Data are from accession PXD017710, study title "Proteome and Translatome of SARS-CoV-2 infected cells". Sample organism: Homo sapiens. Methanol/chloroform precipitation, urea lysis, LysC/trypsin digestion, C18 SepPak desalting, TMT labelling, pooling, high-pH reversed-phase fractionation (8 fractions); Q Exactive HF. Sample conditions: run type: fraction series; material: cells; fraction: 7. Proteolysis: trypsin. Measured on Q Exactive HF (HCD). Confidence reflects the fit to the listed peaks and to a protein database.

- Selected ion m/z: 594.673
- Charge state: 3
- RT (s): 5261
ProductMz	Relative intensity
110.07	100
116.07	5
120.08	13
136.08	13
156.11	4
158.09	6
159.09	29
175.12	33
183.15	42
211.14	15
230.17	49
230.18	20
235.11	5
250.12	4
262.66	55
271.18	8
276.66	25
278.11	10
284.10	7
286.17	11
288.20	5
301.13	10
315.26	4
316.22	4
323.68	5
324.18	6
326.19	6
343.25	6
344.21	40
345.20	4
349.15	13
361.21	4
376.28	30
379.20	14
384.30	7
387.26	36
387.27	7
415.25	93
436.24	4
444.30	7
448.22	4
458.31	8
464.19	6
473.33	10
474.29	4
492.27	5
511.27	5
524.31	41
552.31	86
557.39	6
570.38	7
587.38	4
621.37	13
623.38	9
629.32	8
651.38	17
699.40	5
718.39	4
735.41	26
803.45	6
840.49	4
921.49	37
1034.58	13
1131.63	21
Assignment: (+229.16)-NAHVPLWNYAVLR 99%
Monoisotopic mass: 1780.9940 Da | Explained intensity: 76% | Backbone bonds with an ion: 12 of 12 | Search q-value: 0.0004 | Source protein: Vitamin K-dependent gamma-carboxylase (GGCX, P38435) | Location: 192-204 | Observed mass: 1780.997 Da
Fragment ions: {"imm. H": 110.07, "imm. Y": 136.08, "y1-NH3": 158.09, "imm. W": 159.09, "y1": 175.12, "internal PL-CO": 183.15, "internal PL": 211.14, "whole tag": 230.17, "internal YA": 235.11, "internal NY-CO": 250.12, "y2-NH3": 271.18, "b3++": 276.66, "internal NY": 278.11, "y2": 288.20, "internal WN": 301.13, "a1": 316.22, "b4++": 326.19, "b1": 344.21, "internal NYA": 349.15, "a2": 387.26, "y3": 387.27, "b2": 415.25, "internal NYAV": 448.22, "y4": 458.31, "internal WNY": 464.19, "internal PLWN": 511.27, "a3": 524.31, "b3": 552.31, "y5": 621.37, "a4": 623.38, "b4": 651.38, "y6-NH3": 718.39, "y6": 735.41, "y7": 921.49, "y8": 1034.58, "y9": 1131.63}